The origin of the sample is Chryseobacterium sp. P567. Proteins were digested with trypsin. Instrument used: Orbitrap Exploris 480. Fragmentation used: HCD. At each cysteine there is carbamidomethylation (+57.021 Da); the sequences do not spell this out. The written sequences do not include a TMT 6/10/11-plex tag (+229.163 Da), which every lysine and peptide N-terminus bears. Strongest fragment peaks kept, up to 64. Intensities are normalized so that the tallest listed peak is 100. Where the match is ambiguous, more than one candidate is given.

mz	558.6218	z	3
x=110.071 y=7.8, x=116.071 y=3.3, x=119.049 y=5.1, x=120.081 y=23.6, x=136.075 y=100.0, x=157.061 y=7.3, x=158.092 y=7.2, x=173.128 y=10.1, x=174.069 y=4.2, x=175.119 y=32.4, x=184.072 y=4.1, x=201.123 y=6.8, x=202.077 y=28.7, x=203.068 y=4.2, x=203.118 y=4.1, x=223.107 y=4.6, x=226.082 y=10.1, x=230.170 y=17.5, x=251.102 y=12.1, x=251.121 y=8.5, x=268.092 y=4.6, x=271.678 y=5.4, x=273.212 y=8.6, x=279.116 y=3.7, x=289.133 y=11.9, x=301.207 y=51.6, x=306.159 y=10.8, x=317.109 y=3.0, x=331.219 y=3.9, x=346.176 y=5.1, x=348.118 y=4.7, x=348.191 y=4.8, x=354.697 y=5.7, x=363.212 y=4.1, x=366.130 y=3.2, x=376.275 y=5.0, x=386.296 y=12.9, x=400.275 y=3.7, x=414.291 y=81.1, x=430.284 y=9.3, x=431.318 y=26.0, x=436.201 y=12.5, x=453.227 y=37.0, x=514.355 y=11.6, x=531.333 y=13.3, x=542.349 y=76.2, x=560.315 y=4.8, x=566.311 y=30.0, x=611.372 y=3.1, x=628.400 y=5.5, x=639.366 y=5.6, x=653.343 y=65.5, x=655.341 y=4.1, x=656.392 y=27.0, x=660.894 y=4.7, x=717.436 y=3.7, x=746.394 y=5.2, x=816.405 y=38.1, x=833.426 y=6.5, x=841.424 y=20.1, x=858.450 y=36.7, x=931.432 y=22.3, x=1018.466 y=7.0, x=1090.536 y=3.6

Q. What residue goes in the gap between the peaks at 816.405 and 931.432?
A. The difference is 115.027, which corresponds to aspartate (D), residue mass 115.027.

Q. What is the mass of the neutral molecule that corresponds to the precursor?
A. That works out to 1672.844 Da: (m/z − 1.00728) × 3.

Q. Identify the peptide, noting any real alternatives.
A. ALQNSDYSLFMR, probability 99%

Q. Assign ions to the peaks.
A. immonium Y at 136.075, b2 at 414.291, b3 at 542.349, y5 at 653.343, b1 at 301.207, y6 at 816.405, y3 at 453.227, b6 at 858.450, y1 at 175.119, y4 at 566.311, b4 at 656.392, immonium F at 120.081, y7 at 931.432, b6-17 at 841.424, intact tag at 230.170, a2 at 386.296, y3-17 at 436.201, YS internal at 251.102, y2-17 at 289.133, a3 at 514.355, y2 at 306.159, SL-28 internal at 173.128, a1 at 273.212, FM-28 internal at 251.121, y1-17 at 158.092, y8 at 1018.466, SL internal at 201.123, b4-17 at 639.366, a4 at 628.400, SLF internal at 348.191, SDY-18 internal at 348.118, YS-28 internal at 223.107, SD internal at 203.068, FM internal at 279.116, b8-18 at 1090.536, SDY internal at 366.130, NSD internal at 317.109